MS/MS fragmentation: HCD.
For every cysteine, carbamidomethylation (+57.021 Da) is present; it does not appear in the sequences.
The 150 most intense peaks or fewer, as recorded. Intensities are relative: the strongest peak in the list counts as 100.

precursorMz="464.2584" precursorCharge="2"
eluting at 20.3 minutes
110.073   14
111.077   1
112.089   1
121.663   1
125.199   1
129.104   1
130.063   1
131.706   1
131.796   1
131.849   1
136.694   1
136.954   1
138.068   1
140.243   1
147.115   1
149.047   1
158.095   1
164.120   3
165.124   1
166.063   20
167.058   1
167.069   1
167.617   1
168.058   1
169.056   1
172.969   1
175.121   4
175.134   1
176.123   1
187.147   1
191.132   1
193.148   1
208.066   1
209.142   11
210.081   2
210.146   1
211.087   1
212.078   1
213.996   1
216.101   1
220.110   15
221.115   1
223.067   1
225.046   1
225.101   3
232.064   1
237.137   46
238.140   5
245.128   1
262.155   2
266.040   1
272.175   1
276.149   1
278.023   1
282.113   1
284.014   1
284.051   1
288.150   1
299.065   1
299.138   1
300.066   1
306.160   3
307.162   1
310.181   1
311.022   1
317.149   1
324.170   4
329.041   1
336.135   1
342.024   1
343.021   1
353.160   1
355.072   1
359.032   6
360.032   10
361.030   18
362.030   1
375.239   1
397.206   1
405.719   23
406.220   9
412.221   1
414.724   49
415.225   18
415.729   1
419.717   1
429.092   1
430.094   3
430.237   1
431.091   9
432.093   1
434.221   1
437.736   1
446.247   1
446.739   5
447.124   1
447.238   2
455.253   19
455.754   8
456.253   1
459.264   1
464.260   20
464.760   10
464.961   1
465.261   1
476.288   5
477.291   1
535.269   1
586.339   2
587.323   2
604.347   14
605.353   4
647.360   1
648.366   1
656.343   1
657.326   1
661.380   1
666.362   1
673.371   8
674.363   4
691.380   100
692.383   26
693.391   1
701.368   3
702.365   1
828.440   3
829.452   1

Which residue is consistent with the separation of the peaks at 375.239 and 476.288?
A difference of 101.049 is observed; it matches threonine (T), residue mass 101.048.

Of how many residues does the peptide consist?
Length: 8 residues.

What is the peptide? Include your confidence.
VHSQTLSR
Match confidence: 99%

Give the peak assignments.
175.12,y1 +R
262.16,y2 +S
375.24,y3 +L
476.29,y4 +T
604.35,y5 +Q
691.38,y6 +S
828.44,y7 +H
414.72,y7++
237.14,b2 +VH
324.17,b3 +S
666.36,b6 +QTL
158.10,y1-NH3
245.13,y2-NH3
459.26,y4-NH3
586.34,y5-H2O
587.32,y5-NH3
673.37,y6-H2O
405.72,y7-H2O++
306.16,b3-H2O
434.22,b4-H2O
535.27,b5-H2O
209.14,a2
455.25,prec-H2O++
464.26,prec++
216.10,int. SQ
225.10,int. HS
299.14,int. SQT-H2O
317.15,int. SQT
353.16,int. HSQ
430.24,int. SQTL
110.07,imm(H)
112.09,imm(R-NH3)
111.08,imm(H) M+1
176.12,y1 M+1
210.15,a2 M+1
238.14,b2 M+1
307.16,b3-H2O M+1
406.22,y7-H2O++ M+1
415.23,y7++ M+1
415.73,y7++ M+2
455.75,prec-H2O++ M+1
456.25,prec-H2O++ M+2
464.76,prec++ M+1
465.26,prec++ M+2
477.29,y4 M+1
605.35,y5 M+1
692.38,y6 M+1
693.39,y6 M+2

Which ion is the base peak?
m/z 691.380, ion y6, the last 6 residues (SQTLSR), charge 1+.